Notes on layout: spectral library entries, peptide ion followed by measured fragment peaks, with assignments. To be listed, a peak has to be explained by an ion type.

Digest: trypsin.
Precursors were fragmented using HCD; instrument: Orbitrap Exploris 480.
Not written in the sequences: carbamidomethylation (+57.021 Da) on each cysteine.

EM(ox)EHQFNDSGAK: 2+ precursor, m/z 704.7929
129.101=34 y1-18
130.085=24 y1-17
147.111=40 y1
218.148=19 y2
259.072=12 b2-18
275.169=13 y3
277.083=10 b2
362.200=73 y4
477.227=12 y5
502.227=33 y9(2+)
525.171=11 b4-18
543.183=14 b4
557.739=8 y10-18(2+)
566.752=10 y10(2+)
591.266=22 y6
653.226=9 b5-18
672.788=100 precursor-64(2+)
695.781=84 precursor-18(2+)
738.335=52 y7
849.368=16 y8-17
866.392=47 y8
1003.451=30 y9
1029.364=9 b8-18
1047.371=8 b8
1132.491=15 y10
How sure: almost certain

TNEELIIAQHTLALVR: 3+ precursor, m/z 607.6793
175.118=87 y1
199.070=29 b2-17
216.096=83 b2
372.172=34 internal-EEL
405.251=34 y7(2+)
504.795=58 y9(2+)
561.338=74 y10(2+)
617.879=59 y11(2+)
672.436=43 y6
674.426=52 y12(2+)
809.492=68 y7
937.558=35 y8
1008.587=100 y9
1121.675=58 y10
How sure: almost certain

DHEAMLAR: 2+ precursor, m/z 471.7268
158.092=4 y1-17
175.118=20 y1
203.083=2 internal-AM
225.097=26 a2
229.128=3 y2-17
235.081=12 b2-18
239.112=3 internal-HE-28
246.155=5 y2
253.091=88 b2
267.109=3 internal-HE
316.167=2 internal-AML
332.125=2 internal-EAM
359.239=7 y3
364.125=9 b3-18
382.133=23 b3
414.211=27 y7(2+)
435.163=3 b4-18
445.207=3 internal-EAML
453.173=7 b4
462.717=19 precursor-18(2+)
463.212=10 precursor-17(2+)
490.278=15 y4
561.314=64 y5
584.209=4 b5
672.346=8 y6-18
690.355=100 y6
How sure: almost certain

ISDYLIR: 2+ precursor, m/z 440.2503
136.073=4 Imm-Y
173.127=32 a2
175.118=17 y1
183.112=4 b2-18
201.121=17 b2
271.173=5 y2-17
288.200=6 y2
366.126=4 internal-SDY
401.283=7 y3
479.207=5 b4
564.345=30 y4
679.369=50 y5
748.392=9 y6-18
749.382=4 y6-17
766.403=100 y6
How sure: highly likely

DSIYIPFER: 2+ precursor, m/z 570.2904
120.080=16 Imm-F
136.074=23 Imm-Y
173.126=7 internal-SI-28
175.070=9 a2
175.117=19 y1
201.122=6 internal-SI
203.064=12 b2
249.157=11 internal-IY-28
274.642=5 y4(2+)
277.152=12 internal-IY
298.137=40 b3-18
316.147=28 b3
479.209=8 b4
531.249=12 y4-17
548.278=100 y4
661.361=40 y5
824.422=98 y6
937.502=8 y7
How sure: almost certain